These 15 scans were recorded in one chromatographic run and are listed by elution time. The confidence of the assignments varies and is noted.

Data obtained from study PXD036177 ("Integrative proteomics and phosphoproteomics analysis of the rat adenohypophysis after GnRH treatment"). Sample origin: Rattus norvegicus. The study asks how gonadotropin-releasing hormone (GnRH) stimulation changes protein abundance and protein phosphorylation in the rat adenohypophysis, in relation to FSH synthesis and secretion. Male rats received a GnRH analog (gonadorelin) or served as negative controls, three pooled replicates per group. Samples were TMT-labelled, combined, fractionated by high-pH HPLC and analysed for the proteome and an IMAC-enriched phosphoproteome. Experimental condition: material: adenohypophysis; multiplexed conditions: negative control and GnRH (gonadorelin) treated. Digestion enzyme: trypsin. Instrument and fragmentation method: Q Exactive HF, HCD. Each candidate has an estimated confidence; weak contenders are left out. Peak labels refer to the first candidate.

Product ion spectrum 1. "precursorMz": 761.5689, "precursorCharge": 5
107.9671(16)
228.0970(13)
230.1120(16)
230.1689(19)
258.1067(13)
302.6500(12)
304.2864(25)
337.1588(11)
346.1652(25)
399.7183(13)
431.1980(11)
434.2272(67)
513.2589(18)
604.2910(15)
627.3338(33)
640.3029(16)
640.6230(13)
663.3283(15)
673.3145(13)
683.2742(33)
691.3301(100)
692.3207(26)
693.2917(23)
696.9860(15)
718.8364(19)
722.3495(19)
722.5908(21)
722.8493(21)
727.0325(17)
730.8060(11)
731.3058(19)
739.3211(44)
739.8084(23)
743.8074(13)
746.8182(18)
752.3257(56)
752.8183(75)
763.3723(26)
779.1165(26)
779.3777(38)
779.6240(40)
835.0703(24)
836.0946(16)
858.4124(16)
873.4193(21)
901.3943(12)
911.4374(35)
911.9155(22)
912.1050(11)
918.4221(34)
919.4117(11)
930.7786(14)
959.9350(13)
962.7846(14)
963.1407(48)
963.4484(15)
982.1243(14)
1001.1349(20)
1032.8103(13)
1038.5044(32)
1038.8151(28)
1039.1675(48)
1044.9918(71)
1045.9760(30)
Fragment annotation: 718.8364 = y15 2+; 911.4374 = y19 2+; 959.9350 = y20 2+ +P; 640.3029 = y20 3+; 1044.9918 = y22 2+ +P(+15.99)G; 696.9860 = y22 3+; 835.0703 = y24 3+ +GK(+229.16); 873.4193 = y25 3+ +D; 962.7846 = y28 3+ +PGN; 1038.5044 = y31 3+ +P(+15.99)GG; 434.2272 = b2 +(+229.16)-GM(+15.99); 604.2910 = b4 +P(+15.99)G; 691.3301 = b5 +S; 918.4221 = b8 +P(+15.99)GG; 858.4124 = b14 2+; 763.3723 = y8-NH3; 673.3145 = b5-H2O; 663.3283 = a5; 228.0970 = internal P(+15.99)GG; 258.1067 = internal P(+15.99)GS; 230.1689 = cleaved tag
Proposed sequence: (+229.16)-GM(+15.99)P(+15.99)GSP(+15.99)GGPGNDGK(+229.16)P(+15.99)GPP(+15.99)GSQGESGRP(+15.99)GPP(+15.99)GPSGPR [30%]

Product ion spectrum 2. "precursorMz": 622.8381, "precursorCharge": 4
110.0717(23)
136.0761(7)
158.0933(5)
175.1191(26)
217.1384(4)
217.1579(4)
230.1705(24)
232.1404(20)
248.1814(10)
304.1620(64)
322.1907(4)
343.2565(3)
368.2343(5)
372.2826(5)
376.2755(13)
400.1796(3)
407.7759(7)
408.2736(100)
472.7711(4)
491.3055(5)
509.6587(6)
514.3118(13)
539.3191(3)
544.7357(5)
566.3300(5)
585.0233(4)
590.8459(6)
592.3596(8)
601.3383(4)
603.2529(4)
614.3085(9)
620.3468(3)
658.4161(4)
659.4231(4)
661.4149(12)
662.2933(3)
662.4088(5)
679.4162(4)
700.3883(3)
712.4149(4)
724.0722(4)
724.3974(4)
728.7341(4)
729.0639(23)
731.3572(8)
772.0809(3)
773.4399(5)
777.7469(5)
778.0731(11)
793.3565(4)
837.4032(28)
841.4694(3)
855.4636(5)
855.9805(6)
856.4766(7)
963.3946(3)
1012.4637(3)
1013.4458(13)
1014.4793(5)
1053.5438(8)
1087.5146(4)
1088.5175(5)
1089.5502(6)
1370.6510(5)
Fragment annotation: 175.1191 = y1 +R; 304.1620 = y2 +E; 731.3572 = y10 2+; 837.4032 = y12 2+ +PD; 343.2565 = b1 +(+229.16)-I; 408.2736 = b3 2+ +K(+229.16)D; 514.3118 = b5 2+ +PD; 509.6587 = b8 3+ +AAK(+229.16); 585.0233 = b10 3+ +PE; 729.0639 = b13 3+ +DW(+15.99)D; 772.0809 = b14 3+ +E; 158.0933 = y1-NH3; 603.2529 = y4-H2O; 712.4149 = internal PDAAK(+229.16); 230.1705 = cleaved tag
Proposed sequence: (+229.16)-IK(+229.16)DPDAAK(+229.16)PEDW(+15.99)DER [30%]; else (+229.16)-IK(+229.16)DPDAAK(+229.16)P(+15.99)EDWDER [5%]

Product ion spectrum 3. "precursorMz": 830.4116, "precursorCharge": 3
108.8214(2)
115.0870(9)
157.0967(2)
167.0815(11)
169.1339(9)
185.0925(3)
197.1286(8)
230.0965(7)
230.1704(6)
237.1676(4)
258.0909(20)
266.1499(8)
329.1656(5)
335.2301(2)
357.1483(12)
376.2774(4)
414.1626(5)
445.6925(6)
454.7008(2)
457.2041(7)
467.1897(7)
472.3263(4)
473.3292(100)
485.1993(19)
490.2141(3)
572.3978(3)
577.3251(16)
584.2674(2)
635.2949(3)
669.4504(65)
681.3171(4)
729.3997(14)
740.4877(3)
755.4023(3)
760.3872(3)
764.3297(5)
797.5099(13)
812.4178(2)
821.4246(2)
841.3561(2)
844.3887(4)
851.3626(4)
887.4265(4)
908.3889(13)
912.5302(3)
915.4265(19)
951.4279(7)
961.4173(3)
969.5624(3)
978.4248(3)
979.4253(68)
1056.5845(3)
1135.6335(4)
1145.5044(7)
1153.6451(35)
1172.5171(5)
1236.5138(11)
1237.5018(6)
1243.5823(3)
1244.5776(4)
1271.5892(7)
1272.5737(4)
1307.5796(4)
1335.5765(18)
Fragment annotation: 376.2774 = y1 +K(+229.16); 473.3292 = y2 +P; 237.1676 = y2 2+; 572.3978 = y3 +V; 669.4504 = y4 +P; 335.2301 = y4 2+; 740.4877 = y5 +A; 797.5099 = y6 +G; 912.5302 = y7 +N(+0.98); 969.5624 = y8 +G; 1056.5845 = y9 +S; 1153.6451 = y10 +P; 577.3251 = y10 2+; 755.4023 = y13 2+ +PC(+57.02)V; 635.2949 = b3 +(+229.16)-M(+15.99)EE; 764.3297 = b4 +E; 851.3626 = b5 +S; 908.3889 = b6 +G; 979.4253 = b7 +A; 1236.5138 = b9 +PC(+57.02); 1335.5765 = b10 +V; 1135.6335 = y10-H2O; 844.3887 = b6-CH4SO; 915.4265 = b7-CH4SO; 961.4173 = b7-H2O; 1172.5171 = b9-CH4SO; 951.4279 = a7; 1307.5796 = a10; 157.0967 = internal PS-CO; 167.0815 = internal PS-H2O; 169.1339 = internal VP-CO; 185.0925 = internal PS; 197.1286 = internal VP; 230.0965 = internal PC(+57.02)-CO; 258.0909 = internal PC(+57.02); 414.1626 = internal PSGN(+0.98)G; 485.1993 = internal PSGN(+0.98)GA; 230.1704 = cleaved tag
Proposed sequence: (+229.16)-M(+15.99)EEESGAPC(+57.02)VPSGN(+0.98)GAPVPK(+229.16) as its M+1 isotope [90%]
Monoisotopic mass: 2487.2027 Da; Bond coverage: 16 of 19

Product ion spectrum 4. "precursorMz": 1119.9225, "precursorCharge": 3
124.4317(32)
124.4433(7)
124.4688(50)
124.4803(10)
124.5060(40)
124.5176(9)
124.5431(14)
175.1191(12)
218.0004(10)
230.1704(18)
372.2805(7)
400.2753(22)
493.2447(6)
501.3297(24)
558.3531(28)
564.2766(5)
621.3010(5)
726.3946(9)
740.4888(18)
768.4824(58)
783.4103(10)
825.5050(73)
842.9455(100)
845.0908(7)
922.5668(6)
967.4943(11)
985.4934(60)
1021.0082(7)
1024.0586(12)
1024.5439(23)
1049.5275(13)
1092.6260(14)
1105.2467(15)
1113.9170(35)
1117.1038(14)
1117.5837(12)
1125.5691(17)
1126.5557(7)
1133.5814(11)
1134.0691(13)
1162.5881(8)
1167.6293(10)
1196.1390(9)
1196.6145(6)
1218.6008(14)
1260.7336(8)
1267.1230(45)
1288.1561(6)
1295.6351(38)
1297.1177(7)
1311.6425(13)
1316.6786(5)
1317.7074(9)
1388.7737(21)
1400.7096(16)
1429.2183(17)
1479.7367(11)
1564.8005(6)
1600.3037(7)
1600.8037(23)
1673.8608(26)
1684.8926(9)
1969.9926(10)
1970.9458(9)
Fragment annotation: nothing assigned
Proposed sequence: not identified

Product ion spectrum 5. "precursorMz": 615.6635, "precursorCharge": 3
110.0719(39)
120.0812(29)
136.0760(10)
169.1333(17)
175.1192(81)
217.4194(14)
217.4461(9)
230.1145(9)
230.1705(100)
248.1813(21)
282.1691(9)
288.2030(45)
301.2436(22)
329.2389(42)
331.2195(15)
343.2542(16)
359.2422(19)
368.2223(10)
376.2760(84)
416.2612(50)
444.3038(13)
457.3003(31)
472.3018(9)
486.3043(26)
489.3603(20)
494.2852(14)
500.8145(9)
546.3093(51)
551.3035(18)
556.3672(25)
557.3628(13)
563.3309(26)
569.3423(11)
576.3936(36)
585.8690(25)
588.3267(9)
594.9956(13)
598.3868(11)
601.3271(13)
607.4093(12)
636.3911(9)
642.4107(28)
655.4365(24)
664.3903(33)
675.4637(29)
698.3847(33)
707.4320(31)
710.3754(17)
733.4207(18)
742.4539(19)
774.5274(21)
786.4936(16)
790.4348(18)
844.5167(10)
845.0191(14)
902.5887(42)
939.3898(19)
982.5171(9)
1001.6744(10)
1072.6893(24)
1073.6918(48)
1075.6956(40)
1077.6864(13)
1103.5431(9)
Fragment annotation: 175.1192 = y1 +R; 486.3043 = y4 +ITP; 601.3271 = y5 +N(+0.98); 698.3847 = y6 +P; 1103.5431 = y11; 546.3093 = b4; 982.5171 = b10-H2O; 120.0812 = immonium F; 230.1705 = cleaved tag
Proposed sequence: (+229.16)-GSTAPVGGGSFPN(+0.98)ITPR [75%]

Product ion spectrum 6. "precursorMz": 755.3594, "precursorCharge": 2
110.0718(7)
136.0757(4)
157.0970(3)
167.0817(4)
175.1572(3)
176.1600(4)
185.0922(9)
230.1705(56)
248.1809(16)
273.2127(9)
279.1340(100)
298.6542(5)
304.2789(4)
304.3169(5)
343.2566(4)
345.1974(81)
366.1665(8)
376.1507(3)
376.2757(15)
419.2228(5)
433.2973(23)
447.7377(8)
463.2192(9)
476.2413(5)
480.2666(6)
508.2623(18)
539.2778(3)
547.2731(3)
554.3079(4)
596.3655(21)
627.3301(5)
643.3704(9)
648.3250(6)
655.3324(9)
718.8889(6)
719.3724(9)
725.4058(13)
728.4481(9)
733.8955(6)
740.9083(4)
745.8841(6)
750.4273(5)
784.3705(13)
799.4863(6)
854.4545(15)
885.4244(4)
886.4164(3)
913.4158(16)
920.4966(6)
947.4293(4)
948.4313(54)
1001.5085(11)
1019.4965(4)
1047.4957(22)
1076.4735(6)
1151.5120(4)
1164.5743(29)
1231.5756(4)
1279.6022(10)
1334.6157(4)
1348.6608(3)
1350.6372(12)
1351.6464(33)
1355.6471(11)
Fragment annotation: 279.1340 = y2 +PY; 366.1665 = y3 +S; 463.2192 = y4 +P; 476.2413 = b2 +(+229.16)-MD; 547.2731 = b3 +A; 648.3250 = b4 +T; 719.3724 = b5 +A; 948.4313 = b7 +ND; 1047.4957 = b8 +V; 1231.5756 = b10 +PS; 136.0757 = immonium Y; 230.1705 = cleaved tag
Proposed sequence: (+229.16)-MDATANDVPSPY [98%]
Monoisotopic mass: 1508.7020 Da; Mass error: +1.5 ppm; Bond coverage: 8 of 11; Specificity: one end was not made by the enzyme

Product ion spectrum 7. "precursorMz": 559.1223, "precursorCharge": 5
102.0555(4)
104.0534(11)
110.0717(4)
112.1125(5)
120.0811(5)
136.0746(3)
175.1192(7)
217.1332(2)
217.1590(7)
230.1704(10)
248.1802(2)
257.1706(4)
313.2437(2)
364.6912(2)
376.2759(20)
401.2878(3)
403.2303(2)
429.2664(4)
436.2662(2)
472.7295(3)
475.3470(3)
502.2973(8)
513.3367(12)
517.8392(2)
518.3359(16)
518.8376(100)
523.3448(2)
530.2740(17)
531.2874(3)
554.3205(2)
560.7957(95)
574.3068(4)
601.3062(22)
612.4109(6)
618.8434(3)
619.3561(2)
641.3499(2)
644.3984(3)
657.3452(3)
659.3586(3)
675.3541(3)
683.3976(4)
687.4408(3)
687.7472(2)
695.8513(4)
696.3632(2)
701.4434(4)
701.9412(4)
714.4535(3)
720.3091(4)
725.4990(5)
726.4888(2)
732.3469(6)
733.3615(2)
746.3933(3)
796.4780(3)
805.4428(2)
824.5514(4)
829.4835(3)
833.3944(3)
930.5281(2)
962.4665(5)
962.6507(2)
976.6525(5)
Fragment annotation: 376.2759 = y1 +K(+229.16); 513.3367 = y2 +H; 257.1706 = y2 2+; 612.4109 = y3 +V; 725.4990 = y4 +L; 824.5514 = y5 +V; 701.4434 = y11 2+; 644.3984 = y14 3+ +N(+0.98)GK(+229.16); 530.2740 = b4; 601.3062 = b5 +A; 732.3469 = b6 +M; 695.8513 = b10 2+; 517.8392 = y7-NH3 2+; 659.3586 = internal EN(+0.98)GK(+229.16); 102.0555 = immonium E; 104.0534 = immonium M; 110.0717 = immonium H; 230.1704 = cleaved tag; 701.9412 = y11 2+ 13C
Proposed sequence: (+229.16)-GAGDAMEN(+0.98)GK(+229.16)PGPVQVVLVHK(+229.16) [90%]
Monoisotopic mass: 2790.5671 Da; Mass error: +2.9 ppm; Bond coverage: 10 of 20

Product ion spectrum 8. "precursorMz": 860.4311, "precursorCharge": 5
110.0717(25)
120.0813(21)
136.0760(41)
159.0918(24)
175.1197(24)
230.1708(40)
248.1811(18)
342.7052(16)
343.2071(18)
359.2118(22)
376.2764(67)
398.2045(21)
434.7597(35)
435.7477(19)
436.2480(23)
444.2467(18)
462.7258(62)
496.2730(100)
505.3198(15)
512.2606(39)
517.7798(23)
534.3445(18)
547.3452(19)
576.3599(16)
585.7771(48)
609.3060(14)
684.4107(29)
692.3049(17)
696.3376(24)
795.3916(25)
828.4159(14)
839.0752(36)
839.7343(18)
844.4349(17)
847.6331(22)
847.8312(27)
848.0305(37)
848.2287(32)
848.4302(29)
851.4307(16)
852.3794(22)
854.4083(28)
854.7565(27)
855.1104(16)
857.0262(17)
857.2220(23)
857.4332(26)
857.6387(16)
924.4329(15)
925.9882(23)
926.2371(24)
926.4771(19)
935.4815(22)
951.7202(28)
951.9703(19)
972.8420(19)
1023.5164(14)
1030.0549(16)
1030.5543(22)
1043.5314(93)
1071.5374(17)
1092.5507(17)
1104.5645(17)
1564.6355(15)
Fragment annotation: 376.2764 = y1 +K(+229.16); 505.3198 = y2 +E; 576.3599 = y3 +A; 1030.0549 = y14 2+; 972.8420 = y20 3+; 1043.5314 = y22 3+ +PD; 1092.5507 = y23 3+ +M(+15.99); 359.2118 = b1 +(+229.16)-E; 496.2730 = b2 +H; 398.2045 = b4 2+ +PW(+15.99); 462.7258 = b5 2+ +E; 1023.5164 = b6 +V; 512.2606 = b6 2+; 585.7771 = b7 2+ +M(+15.99); 847.6331 = precursor-CH4SO 5+; 857.0262 = precursor-NH3 5+; 110.0717 = immonium H; 120.0813 = immonium F; 136.0760 = immonium Y; 159.0918 = immonium W; 230.1708 = cleaved tag; 847.8312 = precursor-CH4SO 5+ 13C; 848.0305 = precursor-CH4SO 5+ 13C2; 848.2287 = precursor-CH4SO 5+ 13C3; 857.2220 = precursor-NH3 5+ 13C; 1030.5543 = y14 2+ 13C
Proposed sequence: (+229.16)-EHPW(+15.99)EVM(+15.99)PDLYFYRDPEEIEK(+229.16)EEQAAAEK(+229.16) [25%]; else (+229.16)-EHP(+15.99)WEVM(+15.99)PDLYFYRDPEEIEK(+229.16)EEQAAAEK(+229.16) [15%]

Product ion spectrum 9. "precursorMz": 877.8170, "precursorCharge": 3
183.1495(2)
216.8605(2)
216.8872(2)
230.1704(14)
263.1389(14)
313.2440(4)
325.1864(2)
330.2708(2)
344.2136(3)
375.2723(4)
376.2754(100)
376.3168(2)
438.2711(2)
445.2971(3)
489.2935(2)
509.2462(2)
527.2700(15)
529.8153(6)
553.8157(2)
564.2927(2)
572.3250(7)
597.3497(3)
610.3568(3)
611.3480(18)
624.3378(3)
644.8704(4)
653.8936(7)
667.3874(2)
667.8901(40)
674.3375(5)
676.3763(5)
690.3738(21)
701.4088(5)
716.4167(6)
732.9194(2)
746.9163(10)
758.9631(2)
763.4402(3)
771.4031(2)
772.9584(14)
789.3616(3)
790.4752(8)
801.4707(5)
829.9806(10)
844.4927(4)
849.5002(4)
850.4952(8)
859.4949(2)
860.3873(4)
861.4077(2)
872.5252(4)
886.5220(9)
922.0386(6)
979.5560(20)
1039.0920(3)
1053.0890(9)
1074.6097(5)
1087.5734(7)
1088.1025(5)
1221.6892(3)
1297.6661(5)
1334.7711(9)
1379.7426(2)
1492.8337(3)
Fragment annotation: 376.2754 = y1 +K(+229.16); 527.2700 = y2 +C(+47.98); 674.3375 = y3 +F; 789.3616 = y4 +D; 1297.6661 = y10; 344.2136 = b1 +(+229.16)-N; 572.3250 = b3 +LD; 529.8153 = b5 2+ +K(+229.16)E; 1221.6892 = b6 +Y; 611.3480 = b6 2+; 1334.7711 = b7 +L; 667.8901 = b7 2+; 716.4167 = b8 2+ +P; 772.9584 = b9 2+ +I; 801.4707 = b10 2+ +G; 829.9806 = b11 2+ +G; 886.5220 = b12 2+ +L; 922.0386 = b13 2+ +A; 979.5560 = b14 2+ +D; 1053.0890 = b15 2+ +F; 325.1864 = internal PIGG; 438.2711 = internal PIGGL; 230.1704 = cleaved tag
Proposed sequence: (+229.16)-NLDK(+229.16)EYLPIGGLADFC(+47.98)K(+229.16) [90%]
Monoisotopic mass: 2630.4234 Da; Mass error: +2.2 ppm; Bond coverage: 14 of 16

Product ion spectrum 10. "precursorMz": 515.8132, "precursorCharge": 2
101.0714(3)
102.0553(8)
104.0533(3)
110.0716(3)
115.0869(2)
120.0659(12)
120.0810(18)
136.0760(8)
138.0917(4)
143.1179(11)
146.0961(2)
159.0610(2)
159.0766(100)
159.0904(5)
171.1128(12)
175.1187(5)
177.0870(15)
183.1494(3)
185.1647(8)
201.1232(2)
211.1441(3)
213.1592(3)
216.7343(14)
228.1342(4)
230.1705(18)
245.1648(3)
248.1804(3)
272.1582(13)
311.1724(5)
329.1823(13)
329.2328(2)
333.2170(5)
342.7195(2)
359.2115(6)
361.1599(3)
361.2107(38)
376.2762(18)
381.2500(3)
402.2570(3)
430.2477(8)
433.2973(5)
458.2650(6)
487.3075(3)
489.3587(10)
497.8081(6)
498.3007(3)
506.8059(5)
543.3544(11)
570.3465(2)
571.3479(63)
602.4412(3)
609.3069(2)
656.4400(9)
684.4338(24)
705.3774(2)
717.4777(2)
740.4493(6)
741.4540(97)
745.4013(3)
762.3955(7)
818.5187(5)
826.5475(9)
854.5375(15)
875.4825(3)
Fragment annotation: 120.0659 = y1 +T; 177.0870 = y2 +G; 361.2107 = b1 +(+229.16)-M; 458.2650 = b2 +P; 571.3479 = b3 +L; 684.4338 = b4 +I; 741.4540 = b5 +G; 854.5375 = b6 +L; 102.0553 = y1-H2O; 159.0766 = y2-H2O; 272.1582 = y3-H2O; 329.1823 = y4-H2O; 333.2170 = a1; 543.3544 = a3; 656.4400 = a4; 826.5475 = a6; 506.8059 = precursor-H2O 2+; 143.1179 = internal IG-CO; 171.1128 = internal IG; 183.1494 = internal PL-CO; 211.1441 = internal PL; 228.1342 = internal GLG; 381.2500 = internal PLIG; 104.0533 = immonium M; 230.1705 = cleaved tag
Proposed sequence: (+229.16)-MPLIGLGT [99%]
Monoisotopic mass: 1029.6095 Da; Mass error: +2.2 ppm; Bond coverage: 7 of 7; Specificity: one end was not made by the enzyme

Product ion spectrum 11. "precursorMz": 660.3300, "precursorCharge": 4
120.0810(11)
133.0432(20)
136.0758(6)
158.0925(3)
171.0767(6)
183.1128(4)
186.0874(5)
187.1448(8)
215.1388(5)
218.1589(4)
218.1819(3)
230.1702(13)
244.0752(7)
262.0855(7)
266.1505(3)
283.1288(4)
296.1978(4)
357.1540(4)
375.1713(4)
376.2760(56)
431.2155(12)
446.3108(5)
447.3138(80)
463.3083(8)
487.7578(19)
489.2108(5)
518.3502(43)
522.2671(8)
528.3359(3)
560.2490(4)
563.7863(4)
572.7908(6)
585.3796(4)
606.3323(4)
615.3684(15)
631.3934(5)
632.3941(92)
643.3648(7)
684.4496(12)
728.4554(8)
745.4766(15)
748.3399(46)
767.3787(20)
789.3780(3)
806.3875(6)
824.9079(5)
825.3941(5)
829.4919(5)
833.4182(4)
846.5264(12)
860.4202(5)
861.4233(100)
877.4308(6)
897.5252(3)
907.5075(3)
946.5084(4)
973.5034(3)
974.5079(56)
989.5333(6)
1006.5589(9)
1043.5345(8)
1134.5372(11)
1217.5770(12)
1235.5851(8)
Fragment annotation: 376.2760 = y1 +K(+229.16); 789.3780 = y11 2+; 824.9079 = y12 2+ +A; 806.3875 = b5; 877.4308 = b6 +A; 1043.5345 = b8-H2O; 120.0810 = immonium F; 136.0758 = immonium Y; 230.1702 = cleaved tag
Proposed sequence: (+229.16)-QAFDDAIAELDTLNEDSYK(+229.16) and a sodium ion in place of a proton (+21.982 Da), position not fixed by the fragments [40%]

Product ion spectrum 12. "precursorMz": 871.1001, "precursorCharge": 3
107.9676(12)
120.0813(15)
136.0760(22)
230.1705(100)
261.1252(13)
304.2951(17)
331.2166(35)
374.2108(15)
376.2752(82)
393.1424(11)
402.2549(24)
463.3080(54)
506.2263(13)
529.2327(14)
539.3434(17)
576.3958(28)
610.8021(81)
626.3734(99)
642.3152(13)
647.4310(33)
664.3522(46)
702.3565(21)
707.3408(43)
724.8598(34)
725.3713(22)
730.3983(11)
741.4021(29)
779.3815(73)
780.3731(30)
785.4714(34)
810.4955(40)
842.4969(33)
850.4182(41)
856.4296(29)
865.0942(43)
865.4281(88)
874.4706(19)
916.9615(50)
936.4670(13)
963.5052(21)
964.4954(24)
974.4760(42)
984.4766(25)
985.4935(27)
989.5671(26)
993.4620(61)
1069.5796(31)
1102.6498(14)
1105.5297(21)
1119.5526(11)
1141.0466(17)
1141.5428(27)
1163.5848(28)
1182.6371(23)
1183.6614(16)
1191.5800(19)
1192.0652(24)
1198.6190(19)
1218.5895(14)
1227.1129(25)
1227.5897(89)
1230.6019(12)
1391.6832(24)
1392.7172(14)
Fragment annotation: nothing assigned
Proposed sequence: none found

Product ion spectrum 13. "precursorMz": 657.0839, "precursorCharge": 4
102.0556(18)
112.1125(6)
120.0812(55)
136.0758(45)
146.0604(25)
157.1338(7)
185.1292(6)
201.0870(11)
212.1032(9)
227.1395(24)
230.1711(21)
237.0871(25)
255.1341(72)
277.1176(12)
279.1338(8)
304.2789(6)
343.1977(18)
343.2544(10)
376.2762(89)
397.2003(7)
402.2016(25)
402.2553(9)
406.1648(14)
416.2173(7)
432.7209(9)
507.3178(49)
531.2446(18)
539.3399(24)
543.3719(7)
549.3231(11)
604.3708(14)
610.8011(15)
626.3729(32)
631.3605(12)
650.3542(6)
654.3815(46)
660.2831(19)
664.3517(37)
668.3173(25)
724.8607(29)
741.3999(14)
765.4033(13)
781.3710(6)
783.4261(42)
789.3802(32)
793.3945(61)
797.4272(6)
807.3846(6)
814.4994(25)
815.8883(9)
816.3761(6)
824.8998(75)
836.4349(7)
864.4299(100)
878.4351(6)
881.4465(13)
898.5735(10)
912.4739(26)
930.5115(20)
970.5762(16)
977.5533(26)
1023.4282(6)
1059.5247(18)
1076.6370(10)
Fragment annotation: 376.2762 = y1 +K(+229.16); 539.3399 = y2 +Y; 626.3729 = y3 +S; 741.3999 = y4 +D; 668.3173 = y9 2+; 724.8607 = y10 2+ +L; 789.3802 = y11 2+ +E; 824.8998 = y12 2+ +A; 881.4465 = y13 2+ +I; 402.2553 = b2 +(+229.16)-TA; 549.3231 = b3 +F; 664.3517 = b4 +D; 793.3945 = b5 +E; 864.4299 = b6 +A; 815.8883 = y12-H2O 2+; 765.4033 = a5; 836.4349 = a6; 157.1338 = internal AI-CO; 185.1292 = internal AI; 201.0870 = internal EA; 102.0556 = immonium E; 120.0812 = immonium F; 136.0758 = immonium Y; 230.1711 = cleaved tag
Proposed sequence: (+229.16)-TAFDEAIAELDTLNEDSYK(+229.16) and a sodium ion in place of a proton (+21.982 Da), position not fixed by the fragments [90%]

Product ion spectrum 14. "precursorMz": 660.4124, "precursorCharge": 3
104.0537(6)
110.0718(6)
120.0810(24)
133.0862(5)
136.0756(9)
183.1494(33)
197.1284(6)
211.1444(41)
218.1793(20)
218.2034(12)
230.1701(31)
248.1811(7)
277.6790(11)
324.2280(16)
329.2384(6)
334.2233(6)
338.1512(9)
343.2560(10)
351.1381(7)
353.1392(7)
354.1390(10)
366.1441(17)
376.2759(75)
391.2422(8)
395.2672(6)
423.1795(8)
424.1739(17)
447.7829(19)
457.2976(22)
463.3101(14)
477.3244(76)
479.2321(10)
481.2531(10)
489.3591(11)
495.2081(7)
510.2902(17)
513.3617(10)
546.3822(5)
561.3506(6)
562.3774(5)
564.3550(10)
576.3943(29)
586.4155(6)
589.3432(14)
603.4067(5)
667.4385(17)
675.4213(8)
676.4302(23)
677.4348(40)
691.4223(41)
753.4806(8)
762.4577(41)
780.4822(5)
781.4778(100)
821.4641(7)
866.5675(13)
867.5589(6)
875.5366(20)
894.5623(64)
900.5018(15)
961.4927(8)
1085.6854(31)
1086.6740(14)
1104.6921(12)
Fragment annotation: 376.2759 = y1 +K(+229.16); 477.3244 = y2 +T; 576.3943 = y3 +V; 691.4223 = y4 +D; 762.4577 = y5 +A; 875.5366 = y6 +L; 1085.6854 = y8 +PL; 457.2976 = b3 +(+229.16)-GLG; 667.4385 = b5 +PL; 781.4778 = b6 +N; 894.5623 = b7 +I; 1104.6921 = b9 +PL; 753.4806 = a6; 866.5675 = a7; 183.1494 = internal PL-CO; 211.1444 = internal PL; 324.2280 = internal IPL; 395.2672 = internal PLLA; 510.2902 = internal PLLAD; 230.1701 = cleaved tag
Proposed sequence: (+229.16)-GLGPLNIPLLADVTK(+229.16) [90%]
Monoisotopic mass: 1978.2232 Da; Mass error: -4.0 ppm; Bond coverage: 10 of 14; Specificity: one end was not made by the enzyme

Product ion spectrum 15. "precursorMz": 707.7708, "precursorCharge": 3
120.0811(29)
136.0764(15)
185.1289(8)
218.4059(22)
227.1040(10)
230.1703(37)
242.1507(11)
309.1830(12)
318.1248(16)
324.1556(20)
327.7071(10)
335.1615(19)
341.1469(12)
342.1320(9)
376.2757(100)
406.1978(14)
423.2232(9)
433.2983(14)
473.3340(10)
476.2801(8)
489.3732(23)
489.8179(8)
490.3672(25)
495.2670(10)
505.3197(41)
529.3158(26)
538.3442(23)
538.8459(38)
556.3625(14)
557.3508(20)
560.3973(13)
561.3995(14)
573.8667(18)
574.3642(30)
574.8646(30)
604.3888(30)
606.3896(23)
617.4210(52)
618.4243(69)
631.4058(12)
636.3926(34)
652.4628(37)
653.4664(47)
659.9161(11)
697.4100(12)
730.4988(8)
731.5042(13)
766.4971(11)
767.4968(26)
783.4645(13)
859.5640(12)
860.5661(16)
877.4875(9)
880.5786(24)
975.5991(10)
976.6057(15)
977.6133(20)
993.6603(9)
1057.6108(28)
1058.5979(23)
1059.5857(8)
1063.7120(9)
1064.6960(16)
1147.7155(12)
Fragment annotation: 376.2757 = y1 +K(+229.16); 505.3197 = y2 +E; 604.3888 = y3 +V; 1057.6108 = y7; 529.3158 = y7 2+; 557.3508 = b3 +(+229.16)-N(+0.98)LV; 767.4968 = b5 +PL; 880.5786 = b6 +L; 993.6603 = b7 +L; 1064.6960 = b8 +A; 636.3926 = b4-H2O; 341.1469 = internal PEN; 230.1703 = cleaved tag
Proposed sequence: (+229.16)-N(+0.98)LVPLLLAPENLVEK(+229.16) [95%]
Monoisotopic mass: 2120.2862 Da; Mass error: +2.0 ppm; Bond coverage: 8 of 14